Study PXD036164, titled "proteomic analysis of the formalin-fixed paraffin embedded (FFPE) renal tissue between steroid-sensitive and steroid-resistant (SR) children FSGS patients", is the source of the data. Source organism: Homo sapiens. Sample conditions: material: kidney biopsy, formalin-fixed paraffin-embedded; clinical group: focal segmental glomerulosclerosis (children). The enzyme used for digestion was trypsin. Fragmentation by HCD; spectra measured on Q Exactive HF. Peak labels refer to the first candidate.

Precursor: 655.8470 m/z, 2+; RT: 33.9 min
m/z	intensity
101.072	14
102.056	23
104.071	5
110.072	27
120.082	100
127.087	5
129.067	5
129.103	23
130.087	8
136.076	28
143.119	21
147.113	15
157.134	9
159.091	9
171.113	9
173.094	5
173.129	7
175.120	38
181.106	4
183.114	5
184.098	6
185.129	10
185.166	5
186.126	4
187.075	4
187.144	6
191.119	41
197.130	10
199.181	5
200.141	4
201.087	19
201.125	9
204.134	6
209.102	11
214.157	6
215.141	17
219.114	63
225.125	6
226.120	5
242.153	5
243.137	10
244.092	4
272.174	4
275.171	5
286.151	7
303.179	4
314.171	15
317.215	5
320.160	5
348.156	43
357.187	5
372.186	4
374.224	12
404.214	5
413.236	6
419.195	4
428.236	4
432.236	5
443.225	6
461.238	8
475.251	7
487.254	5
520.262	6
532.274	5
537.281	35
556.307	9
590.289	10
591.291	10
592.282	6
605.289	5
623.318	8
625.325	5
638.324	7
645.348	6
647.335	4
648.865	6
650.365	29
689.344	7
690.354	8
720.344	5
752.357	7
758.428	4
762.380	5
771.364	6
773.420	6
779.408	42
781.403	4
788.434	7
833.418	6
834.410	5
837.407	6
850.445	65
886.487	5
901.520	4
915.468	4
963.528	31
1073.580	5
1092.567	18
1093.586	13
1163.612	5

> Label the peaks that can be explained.
y1 (175.120) | y2 (303.179) | y4 (537.281) | y5 (650.365) | y6 (779.408) | y7 (850.445) | y8 (963.528) | y9 (1092.567) | y10 (1163.612) | b2 (219.114) | b3 (348.156) | b4 (461.238) | b5 (532.274) | y2-NH3 (286.151) | y3-NH3 (357.187) | y6-NH3 (762.380) | y7-NH3 (833.418) | a2 (191.119) | a3 (320.160) | parent-NH3^2+ (647.335) | int(LA-CO) (157.134) | int(AE-CO) (173.094) | int(LA) (185.129) | int(AE) (201.087) | int(EL-CO) (215.141) | int(EL-H2O) (225.125) | int(EL) (243.137) | int(AEL) (314.171) | imm(Q) (101.072) | imm(E) (102.056) | imm(F) (120.082) | imm(Y) (136.076)

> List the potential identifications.
* FAELAQ[+0.9840]IYAQR - high

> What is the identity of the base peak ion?
Ion imm(F) is the peak at m/z 120.082: the immonium ion of phenylalanine.